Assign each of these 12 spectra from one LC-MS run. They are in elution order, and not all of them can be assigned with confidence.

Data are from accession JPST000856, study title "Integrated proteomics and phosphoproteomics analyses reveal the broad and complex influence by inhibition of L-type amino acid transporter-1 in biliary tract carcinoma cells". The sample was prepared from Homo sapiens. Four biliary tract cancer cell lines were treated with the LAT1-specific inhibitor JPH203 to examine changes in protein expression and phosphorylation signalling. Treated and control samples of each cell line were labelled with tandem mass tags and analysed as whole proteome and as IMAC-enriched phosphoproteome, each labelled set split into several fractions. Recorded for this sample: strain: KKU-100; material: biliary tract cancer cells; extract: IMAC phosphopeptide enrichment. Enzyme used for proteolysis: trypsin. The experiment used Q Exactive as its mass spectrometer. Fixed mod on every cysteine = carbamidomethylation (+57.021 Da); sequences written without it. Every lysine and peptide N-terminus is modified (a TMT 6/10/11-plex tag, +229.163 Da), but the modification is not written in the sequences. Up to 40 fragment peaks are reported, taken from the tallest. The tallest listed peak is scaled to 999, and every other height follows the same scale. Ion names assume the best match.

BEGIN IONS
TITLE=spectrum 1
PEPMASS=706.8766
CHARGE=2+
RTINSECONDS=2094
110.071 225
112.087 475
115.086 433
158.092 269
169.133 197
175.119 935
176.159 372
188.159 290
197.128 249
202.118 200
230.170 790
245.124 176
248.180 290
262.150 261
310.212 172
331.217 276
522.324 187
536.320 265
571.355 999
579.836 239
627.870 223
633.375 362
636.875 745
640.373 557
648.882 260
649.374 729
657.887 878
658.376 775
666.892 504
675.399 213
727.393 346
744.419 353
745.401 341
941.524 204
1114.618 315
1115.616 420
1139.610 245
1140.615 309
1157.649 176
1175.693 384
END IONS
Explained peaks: 175.119 -> y1, 262.150 -> y2, 571.355 -> y5, 331.217 -> b1, 675.399 -> b4, 158.092 -> y1-NH3, 245.124 -> y2-NH3, 640.373 -> y6-H3PO4, 658.376 -> b4-NH3, 744.419 -> b5-H3PO4, 657.887 -> parent-H3PO4²⁺, 310.212 -> int. PVL, 112.087 -> Imm-R-NH3, 230.170 -> whole tag
Interpretation: TTSRS(ph)PVLSR (98%)
Formula: C53[13C]4H103N17[15N]O21P | Protein match: Mitogen-activated protein kinase kinase kinase kinase 4 (MAP4K4, O95819) | Observed mass: 1411.739 Da

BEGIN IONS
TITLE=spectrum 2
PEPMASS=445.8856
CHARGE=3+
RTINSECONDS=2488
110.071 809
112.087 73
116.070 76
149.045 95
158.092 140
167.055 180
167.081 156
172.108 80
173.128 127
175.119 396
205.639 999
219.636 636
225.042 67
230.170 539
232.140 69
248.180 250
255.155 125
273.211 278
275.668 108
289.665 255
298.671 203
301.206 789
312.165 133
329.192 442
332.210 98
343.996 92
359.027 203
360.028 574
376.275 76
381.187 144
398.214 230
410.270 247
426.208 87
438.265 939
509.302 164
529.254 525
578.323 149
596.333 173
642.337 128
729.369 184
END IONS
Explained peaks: 175.119 -> y1, 232.140 -> y2, 329.192 -> y3, 301.206 -> b1, 438.265 -> b2, 219.636 -> b2²⁺, 509.302 -> b3, 255.155 -> b3²⁺, 596.333 -> b4, 298.671 -> b4²⁺, 158.092 -> y1-NH3, 312.165 -> y3-NH3, 398.214 -> y4-H3PO4, 529.254 -> y5-H3PO4, 642.337 -> y6-H3PO4, 729.369 -> y7-H3PO4, 578.323 -> b4-H2O, 289.665 -> b4-H2O²⁺, 273.211 -> a1, 410.270 -> a2, 110.071 -> Imm-H, 112.087 -> Imm-R-NH3, 230.170 -> whole tag
Interpretation: AHASLMS(ph)PGR (99%)
Formula: C50[13C]4H92N16[15N]O18PS | Protein match: Protein NPAT (NPAT, Q14207) | Observed mass: 1334.635 Da

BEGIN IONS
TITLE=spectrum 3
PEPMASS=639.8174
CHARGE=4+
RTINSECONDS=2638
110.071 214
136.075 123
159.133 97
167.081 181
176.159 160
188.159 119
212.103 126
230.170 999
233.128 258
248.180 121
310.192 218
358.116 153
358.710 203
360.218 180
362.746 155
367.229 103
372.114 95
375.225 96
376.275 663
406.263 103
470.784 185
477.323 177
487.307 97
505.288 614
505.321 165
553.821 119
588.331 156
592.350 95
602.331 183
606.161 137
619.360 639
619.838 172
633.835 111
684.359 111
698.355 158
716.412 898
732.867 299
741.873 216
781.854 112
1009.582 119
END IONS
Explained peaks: 376.275 -> y1, 505.321 -> y2, 619.360 -> y3, 716.412 -> y4, 358.710 -> y4²⁺, 367.229 -> b1, 362.746 -> b2²⁺, 406.263 -> b3²⁺, 470.784 -> b4²⁺, 487.307 -> y2-H2O, 602.331 -> y3-NH3, 1009.582 -> b5-H3PO4, 553.821 -> b6-H3PO4²⁺, 633.835 -> b7-H3PO4²⁺, 698.355 -> b8-H3PO4²⁺, 741.873 -> b9-H3PO4²⁺, 781.854 -> b9-H2O²⁺, 212.103 -> int. PN, 110.071 -> Imm-H, 136.075 -> Imm-Y, 230.170 -> whole tag
Interpretation: HKSES(ph)PCESPYPNEK (99%)
Formula: C99[13C]12H174N24[15N]3O37PS | Protein match: THO complex subunit 2 (THOC2, Q8NI27) | Observed mass: 2555.240 Da

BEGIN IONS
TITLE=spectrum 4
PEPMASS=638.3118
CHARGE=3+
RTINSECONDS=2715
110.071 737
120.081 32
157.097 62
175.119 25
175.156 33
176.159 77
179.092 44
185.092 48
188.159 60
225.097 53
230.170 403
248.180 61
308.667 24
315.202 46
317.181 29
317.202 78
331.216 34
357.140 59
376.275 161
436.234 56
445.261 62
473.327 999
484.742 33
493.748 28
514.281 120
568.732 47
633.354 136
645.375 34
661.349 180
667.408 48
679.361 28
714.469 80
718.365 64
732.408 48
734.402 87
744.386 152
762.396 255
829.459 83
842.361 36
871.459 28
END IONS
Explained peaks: 376.275 -> y1, 473.327 -> y2, 645.375 -> y4, 732.408 -> y5, 829.459 -> y6, 317.202 -> b1, 445.261 -> b2, 514.281 -> b3-H3PO4, 661.349 -> b4-H3PO4, 762.396 -> b5-H3PO4, 842.361 -> b5-H2O, 493.748 -> b7-H3PO4²⁺, 157.097 -> int. SP-CO, 185.092 -> int. SP, 225.097 -> int. HS, 357.140 -> int. PSGD, 110.071 -> Imm-H, 120.081 -> Imm-F, 230.170 -> whole tag
Interpretation: SQS(ph)FTHSPSGDPK (65%); SQSFTHS(ph)PSGDPK (15%); SQSFT(ph)HSPSGDPK (15%)
Protein match: Centrosomal protein of 170 kDa protein B (CEP170B, Q9Y4F5) | Observed mass: 1911.914 Da

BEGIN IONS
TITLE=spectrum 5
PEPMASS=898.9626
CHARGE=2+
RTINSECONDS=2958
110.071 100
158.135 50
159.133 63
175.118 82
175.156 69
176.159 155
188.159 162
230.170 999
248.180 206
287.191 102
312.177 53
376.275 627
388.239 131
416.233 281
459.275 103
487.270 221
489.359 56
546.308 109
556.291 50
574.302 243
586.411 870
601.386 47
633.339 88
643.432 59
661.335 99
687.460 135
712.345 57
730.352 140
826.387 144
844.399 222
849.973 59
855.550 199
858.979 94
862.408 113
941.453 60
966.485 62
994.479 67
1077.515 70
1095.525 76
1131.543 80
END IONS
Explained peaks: 376.275 -> y1, 489.359 -> y2, 586.411 -> y3, 687.460 -> y4, 855.550 -> y6, 287.191 -> b1, 416.233 -> b2, 487.270 -> b3, 574.302 -> b4, 661.335 -> b5, 556.291 -> b4-H2O, 730.352 -> b6-H3PO4, 844.399 -> b7-H3PO4, 941.453 -> b8-H3PO4, 388.239 -> a2, 459.275 -> a3, 546.308 -> a4, 633.339 -> a5, 849.973 -> parent-H3PO4²⁺, 230.170 -> whole tag
Interpretation: GEASSS(ph)NPATPIK (95%)
Formula: C68[13C]8H128N17[15N]2O28P | Protein match: Golgin subfamily A member 3 (GOLGA3, Q08378) | Observed mass: 1795.911 Da

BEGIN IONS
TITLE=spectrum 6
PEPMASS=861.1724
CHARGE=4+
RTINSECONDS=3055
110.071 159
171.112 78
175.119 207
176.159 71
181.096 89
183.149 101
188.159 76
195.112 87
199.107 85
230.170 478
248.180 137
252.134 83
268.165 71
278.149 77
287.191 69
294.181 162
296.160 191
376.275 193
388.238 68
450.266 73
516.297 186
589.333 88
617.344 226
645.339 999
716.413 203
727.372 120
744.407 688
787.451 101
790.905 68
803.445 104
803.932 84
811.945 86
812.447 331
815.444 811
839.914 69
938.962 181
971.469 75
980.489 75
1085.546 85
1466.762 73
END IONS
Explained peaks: 175.119 -> y1, 287.191 -> b1, 388.238 -> b2, 516.297 -> b3, 645.339 -> b4, 744.407 -> b5, 815.444 -> b6, 727.372 -> y7-CH4SO, 617.344 -> a4, 716.413 -> a5, 787.451 -> a6, 171.112 -> int. VA, 181.096 -> int. TP-H2O, 195.112 -> int. PP, 199.107 -> int. TP, 268.165 -> int. VAP, 110.071 -> Imm-H, 230.170 -> whole tag
Interpretation: GTQEVAPPT(ph)PLTPTSHTANTSPRPVSGM(ox)ER (15%); GTQEVAPPTPLT(ph)PTSHTANTSPRPVSGM(ox)ER (10%); GTQEVAPPTPLTPTSHTANTS(ph)PRPVSGM(ox)ER (10%); GTQEVAPPTPLTPTSHTANTSPRPVS(ph)GM(ox)ER (10%); none of these (55%)
Observed mass: 3440.660 Da

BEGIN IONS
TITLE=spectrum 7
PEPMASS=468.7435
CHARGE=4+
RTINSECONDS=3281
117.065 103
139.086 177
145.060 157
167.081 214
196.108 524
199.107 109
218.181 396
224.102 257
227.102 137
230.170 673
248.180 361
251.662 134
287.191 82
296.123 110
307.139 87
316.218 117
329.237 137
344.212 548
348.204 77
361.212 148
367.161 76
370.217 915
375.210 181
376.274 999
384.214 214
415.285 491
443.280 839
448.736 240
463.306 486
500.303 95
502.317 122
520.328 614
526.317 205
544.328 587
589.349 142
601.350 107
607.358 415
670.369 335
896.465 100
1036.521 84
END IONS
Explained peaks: 376.274 -> y1, 463.306 -> y2, 520.328 -> y3, 607.358 -> y4, 287.191 -> b1, 344.212 -> b2, 443.280 -> b3, 544.328 -> b4, 601.350 -> b5, 502.317 -> y3-H2O, 251.662 -> y3-H2O²⁺, 589.349 -> y4-H2O, 526.317 -> b4-H2O, 670.369 -> b6-H3PO4, 896.465 -> b8-H3PO4, 316.218 -> a2, 415.285 -> a3, 117.065 -> int. SG-CO, 145.060 -> int. SG, 199.107 -> int. PE-CO, 227.102 -> int. PE, 230.170 -> whole tag
Interpretation: GGVTGS(ph)PEASISGSK (99%)
Formula: C70[13C]8H133N18[15N]2O30P | Protein match: Neuroblast differentiation-associated protein AHNAK (AHNAK, Q09666) | Observed mass: 1870.945 Da

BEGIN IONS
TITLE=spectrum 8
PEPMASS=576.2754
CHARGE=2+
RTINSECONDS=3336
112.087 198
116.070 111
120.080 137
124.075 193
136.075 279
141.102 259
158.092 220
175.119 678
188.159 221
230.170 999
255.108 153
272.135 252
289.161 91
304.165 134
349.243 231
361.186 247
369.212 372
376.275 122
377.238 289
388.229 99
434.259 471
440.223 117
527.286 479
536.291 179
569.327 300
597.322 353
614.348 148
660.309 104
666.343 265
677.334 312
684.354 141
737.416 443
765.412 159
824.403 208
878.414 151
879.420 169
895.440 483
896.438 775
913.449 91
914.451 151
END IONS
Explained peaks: 175.119 -> y1, 289.161 -> y2, 388.229 -> y3, 377.238 -> b1, 434.259 -> b2, 597.322 -> b3, 158.092 -> y1-NH3, 272.135 -> y2-NH3, 677.334 -> y6-H3PO4, 666.343 -> b4-H3PO4, 765.412 -> b5-H3PO4, 349.243 -> a1, 569.327 -> a3, 527.286 -> parent-H3PO4²⁺, 112.087 -> Imm-R-NH3, 120.080 -> Imm-F, 136.075 -> Imm-Y, 230.170 -> whole tag
Interpretation: FGYS(ph)VNR (99%)
Formula: C46[13C]4H76N12[15N]O16P | Protein match: Nucleolar protein 16 (NOP16, Q9Y3C1) | Observed mass: 1150.536 Da

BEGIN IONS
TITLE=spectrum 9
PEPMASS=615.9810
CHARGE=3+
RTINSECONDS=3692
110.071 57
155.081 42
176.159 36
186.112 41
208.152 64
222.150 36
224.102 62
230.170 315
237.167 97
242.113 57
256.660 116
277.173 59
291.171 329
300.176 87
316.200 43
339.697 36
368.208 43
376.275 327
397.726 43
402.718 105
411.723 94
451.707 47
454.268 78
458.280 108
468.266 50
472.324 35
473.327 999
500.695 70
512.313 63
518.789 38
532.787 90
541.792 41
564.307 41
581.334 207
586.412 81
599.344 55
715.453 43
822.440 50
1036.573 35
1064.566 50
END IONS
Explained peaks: 376.275 -> y1, 473.327 -> y2, 237.167 -> y2²⁺, 586.412 -> y3, 715.453 -> y4, 222.150 -> b2²⁺, 512.313 -> b3-H3PO4, 256.660 -> b3-H3PO4²⁺, 599.344 -> b4-H3PO4, 300.176 -> b4-H3PO4²⁺, 500.695 -> b7-H2O²⁺, 155.081 -> int. PG, 224.102 -> int. SPG-H2O, 242.113 -> int. SPG, 230.170 -> whole tag
Interpretation: RGS(ph)SPGS(ph)LEIPK (80%); RGSS(ph)PGS(ph)LEIPK (20%)
Protein match: Ral GTPase-activating protein subunit alpha-1 (RALGAPA1, Q6GYQ0) | Observed mass: 1844.921 Da

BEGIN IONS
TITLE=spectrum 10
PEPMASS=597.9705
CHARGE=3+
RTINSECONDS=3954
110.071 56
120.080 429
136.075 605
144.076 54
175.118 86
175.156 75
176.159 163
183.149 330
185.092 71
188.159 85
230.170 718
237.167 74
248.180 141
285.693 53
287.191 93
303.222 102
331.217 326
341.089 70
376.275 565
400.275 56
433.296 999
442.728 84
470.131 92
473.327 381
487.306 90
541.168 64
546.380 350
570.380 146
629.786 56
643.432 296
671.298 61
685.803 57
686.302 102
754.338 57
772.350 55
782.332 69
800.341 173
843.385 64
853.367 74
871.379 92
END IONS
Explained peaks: 376.275 -> y1, 433.296 -> y2, 546.380 -> y3, 643.432 -> y4, 331.217 -> b1, 671.298 -> b3, 800.341 -> b4, 871.379 -> b5, 782.332 -> b4-H2O, 853.367 -> b5-H2O, 303.222 -> a1, 400.275 -> a2, 772.350 -> a4, 843.385 -> a5, 341.089 -> int. PY(ph), 470.131 -> int. PY(ph)E, 541.168 -> int. PY(ph)EA, 136.075 -> Imm-Y, 230.170 -> whole tag
Interpretation: TPY(ph)EAYDPIGK (99%)
Formula: C74[13C]8H125N14[15N]2O26P | Protein match: Kin of IRRE-like protein 1 (KIRREL1, Q96J84) | Observed mass: 1790.890 Da

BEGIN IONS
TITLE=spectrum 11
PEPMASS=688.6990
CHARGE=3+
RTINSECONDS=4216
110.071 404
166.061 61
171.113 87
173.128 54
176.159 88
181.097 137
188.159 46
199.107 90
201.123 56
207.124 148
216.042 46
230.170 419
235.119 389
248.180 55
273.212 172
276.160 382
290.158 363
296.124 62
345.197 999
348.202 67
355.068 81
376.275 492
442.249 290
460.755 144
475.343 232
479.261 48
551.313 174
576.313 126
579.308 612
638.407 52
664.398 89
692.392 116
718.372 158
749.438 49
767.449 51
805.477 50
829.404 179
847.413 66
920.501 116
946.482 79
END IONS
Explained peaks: 376.275 -> y1, 475.343 -> y2, 718.372 -> y3, 847.413 -> y4, 946.482 -> y5, 345.197 -> b1, 442.249 -> b2, 579.308 -> b3, 290.158 -> b3²⁺, 692.392 -> b4, 805.477 -> b5, 920.501 -> b6, 460.755 -> b6²⁺, 829.404 -> y4-H2O, 551.313 -> a3, 664.398 -> a4, 171.113 -> int. PT-CO, 173.128 -> int. TV-CO, 181.097 -> int. PT-H2O, 199.107 -> int. PT, 201.123 -> int. TV, 207.124 -> int. PH-CO, 235.119 -> int. PH, 348.202 -> int. PHL, 479.261 -> int. HLLD, 576.313 -> int. PHLLD, 110.071 -> Imm-H, 216.042 -> Imm-Y(ph), 230.170 -> whole tag
Interpretation: DPHLLDPTVEY(ph)VK (98%)
Formula: C86[13C]8H149N18[15N]2O29P | Protein match: Breast cancer anti-estrogen resistance protein 3 (BCAR3, O75815) | Observed mass: 2063.075 Da

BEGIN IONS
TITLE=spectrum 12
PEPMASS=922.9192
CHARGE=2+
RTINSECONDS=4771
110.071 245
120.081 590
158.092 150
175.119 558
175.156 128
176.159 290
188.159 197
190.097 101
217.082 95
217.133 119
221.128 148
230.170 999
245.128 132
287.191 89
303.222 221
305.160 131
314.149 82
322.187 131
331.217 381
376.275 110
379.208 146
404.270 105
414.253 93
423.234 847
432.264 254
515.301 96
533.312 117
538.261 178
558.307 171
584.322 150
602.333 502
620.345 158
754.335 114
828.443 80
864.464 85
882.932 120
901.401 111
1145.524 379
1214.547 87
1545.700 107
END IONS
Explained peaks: 175.119 -> y1, 322.187 -> y2, 423.234 -> y3, 538.261 -> y4, 754.335 -> y6, 901.401 -> y7, 1145.524 -> y9, 331.217 -> b1, 432.264 -> b2, 533.312 -> b3, 158.092 -> y1-NH3, 305.160 -> y2-NH3, 1214.547 -> y10-H3PO4, 414.253 -> b2-H2O, 515.301 -> b3-H2O, 602.333 -> b4-H3PO4, 303.222 -> a1, 404.270 -> a2, 217.082 -> int. SE, 217.133 -> int. PF-CO, 245.128 -> int. PF, 120.081 -> Imm-F, 230.170 -> whole tag
Interpretation: TTTS(ph)PFFSEDTFR (99%)
Formula: C77[13C]4H119N17[15N]O29P | Protein match: Zinc finger protein 827 (ZNF827, Q17R98) | Observed mass: 1843.824 Da